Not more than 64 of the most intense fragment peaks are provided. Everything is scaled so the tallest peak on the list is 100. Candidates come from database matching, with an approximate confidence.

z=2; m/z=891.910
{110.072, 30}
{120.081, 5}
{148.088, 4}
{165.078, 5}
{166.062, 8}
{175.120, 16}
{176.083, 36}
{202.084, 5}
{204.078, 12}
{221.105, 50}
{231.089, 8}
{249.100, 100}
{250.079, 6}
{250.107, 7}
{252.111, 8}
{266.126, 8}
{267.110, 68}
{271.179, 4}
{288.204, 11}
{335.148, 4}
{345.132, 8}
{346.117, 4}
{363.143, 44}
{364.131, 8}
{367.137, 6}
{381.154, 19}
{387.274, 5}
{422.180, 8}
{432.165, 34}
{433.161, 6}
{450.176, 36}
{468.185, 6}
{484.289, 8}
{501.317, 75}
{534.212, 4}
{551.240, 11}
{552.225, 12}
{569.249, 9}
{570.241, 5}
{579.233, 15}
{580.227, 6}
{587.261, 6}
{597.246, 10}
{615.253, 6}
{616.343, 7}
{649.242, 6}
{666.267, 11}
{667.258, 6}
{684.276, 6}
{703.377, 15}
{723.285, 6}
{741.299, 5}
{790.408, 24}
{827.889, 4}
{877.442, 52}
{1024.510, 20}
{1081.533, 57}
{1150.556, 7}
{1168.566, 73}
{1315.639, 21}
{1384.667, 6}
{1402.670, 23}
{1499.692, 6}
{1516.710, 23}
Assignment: Q[Deamidated]HNSFSGFSSSDNVLR
Chance of being right: 99%
Chemical formula: C75H111N23O28
Theoretical neutral mass: 1781.7969 Da
Source protein: Raftlin-2 (RFTN2, Q52LD8)
Location: 467-482
Organism: Homo sapiens
Precursor neutral mass: 1781.805 Da
Order taken from the database: Q1-H2
Matched peaks:
175.120	y1
288.204	y2
387.274	y3
501.317	y4
616.343	y5
703.377	y6
790.408	y7
877.442	y8
1024.510	y9
1081.533	y10
1168.566	y11
1315.639	y12
1402.670	y13
1516.710	y14
267.110	b2
381.154	b3
468.185	b4
615.253	b5
271.179	y2-NH3
484.289	y4-NH3
1150.556	y11-H2O
1384.667	y13-H2O
1499.692	y14-NH3
249.100	b2-H2O
363.143	b3-H2O
364.131	b3-NH3
450.176	b4-H2O
597.246	b5-H2O
684.276	b6-H2O
741.299	b7-H2O
587.261	a5
202.084	int NS
252.111	int HN
110.072	imm. H
120.081	imm. F

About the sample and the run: The sample derives from Homo sapiens. The spectra were recorded with HCD fragmentation.